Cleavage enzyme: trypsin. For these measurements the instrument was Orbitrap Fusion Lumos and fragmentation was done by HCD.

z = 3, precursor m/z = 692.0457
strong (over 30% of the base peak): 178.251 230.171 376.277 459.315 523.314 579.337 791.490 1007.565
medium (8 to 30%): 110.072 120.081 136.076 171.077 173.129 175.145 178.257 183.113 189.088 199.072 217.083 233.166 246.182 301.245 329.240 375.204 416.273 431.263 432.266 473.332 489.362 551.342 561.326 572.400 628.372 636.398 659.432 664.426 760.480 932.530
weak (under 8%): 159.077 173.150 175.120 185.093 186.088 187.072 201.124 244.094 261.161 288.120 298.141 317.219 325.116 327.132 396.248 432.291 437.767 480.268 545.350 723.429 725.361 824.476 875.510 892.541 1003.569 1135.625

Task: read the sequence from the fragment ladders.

The precursor's neutral mass is 2073.115 Da, given m/z 692.0457 and charge 3+.

y series, C-terminal residue first, counted from water plus a proton (19.018):
y1 376.277: +357.259 = K(+229.16)
y2 523.314: +147.037 = M(+15.99)
y3 636.398: +113.084 = L/I
y4 723.429: +87.031 = S
y5 824.476: +101.047 = T
From the last y ion up to MH+: 1249.65 = a stretch of undetermined residues

The b ions, taken from the N-terminus, build up from a proton (1.007):
b1 329.240: +328.233 = V with the terminal +229.16
b2 416.273: +87.033 = S
b3 579.337: +163.064 = Y
b5 791.490: +212.153 = maybe L/I + V; order not shown
b6 892.541: +101.051 = T
b7 1007.565: +115.024 = D
b? 1135.625: +128.060 = maybe Q, or A + G; order not shown

From b 1135.625, y 824.476 and the neutral mass: 115.03 = D

Partial sequence: [TMT6plex]-VSY<212.153>TD<128.060>DTSLM[Oxidation]K[TMT6plex]. L is written for L/I.

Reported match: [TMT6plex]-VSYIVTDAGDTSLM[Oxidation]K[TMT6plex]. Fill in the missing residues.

IV weighs 212.152, for the gap of 212.153.
AG weighs 128.059, for the gap of 128.060.
Calculated mass 2073.107 Da; observed 2073.115 Da.

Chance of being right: 0.99
Fragment assignments: Imm-Y 136.076; internal DA-CO 159.077; internal TS-H2O 171.077; internal VT-CO 173.129; internal VT-H2O 183.113; internal DA 187.072; internal TS 189.088; internal TD-H2O 199.072; internal VT 201.124; internal TD 217.083; tag ion 230.171; internal DAG 244.094; internal TDA 288.120; a1 301.245; b1 329.240; y1 376.277; b2 416.273; y2-CH4SO 459.315; y2 523.314; a3 551.342; b3-H2O 561.326; y3-CH4SO 572.400; b3 579.337; y3 636.398; y4-CH4SO 659.432; y4 723.429; y5-CH4SO 760.480; b5 791.490; y5 824.476; y6-CH4SO 875.510; b6 892.541; y7-CH4SO 932.530; y8-CH4SO 1003.569; b7 1007.565; b9 1135.625